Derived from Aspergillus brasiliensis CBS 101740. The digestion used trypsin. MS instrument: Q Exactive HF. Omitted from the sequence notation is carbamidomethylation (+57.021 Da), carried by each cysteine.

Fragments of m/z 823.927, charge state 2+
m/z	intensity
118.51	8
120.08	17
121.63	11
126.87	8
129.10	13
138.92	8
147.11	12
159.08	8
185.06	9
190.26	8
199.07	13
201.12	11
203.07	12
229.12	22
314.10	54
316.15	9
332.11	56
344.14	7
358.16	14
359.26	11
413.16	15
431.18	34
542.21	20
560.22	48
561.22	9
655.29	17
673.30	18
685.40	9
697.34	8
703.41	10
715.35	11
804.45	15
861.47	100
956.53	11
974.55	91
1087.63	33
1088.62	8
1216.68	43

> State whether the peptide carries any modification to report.
No, nothing to report.

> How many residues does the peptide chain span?
The peptide is 15 residues long.

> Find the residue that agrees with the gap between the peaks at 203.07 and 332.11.
Measured gap 129.04 versus residue mass 129.04: a match to glutamate (E).

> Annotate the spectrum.
mz,ion
147.11,y1
359.26,y3
703.41,y6
804.45,y7
861.47,y8
974.55,y9
1087.63,y10
1216.68,y11
203.07,b2
332.11,b3
431.18,b4
560.22,b5
673.30,b6
129.10,y1-H2O
956.53,y9-H2O
185.06,b2-H2O
314.10,b3-H2O
413.16,b4-H2O
542.21,b5-H2O
655.29,b6-H2O
159.08,int GT
201.12,int EV-CO
229.12,int EV
358.16,int EVE

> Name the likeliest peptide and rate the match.
DSEVEIIGTTNEVIK
How sure: high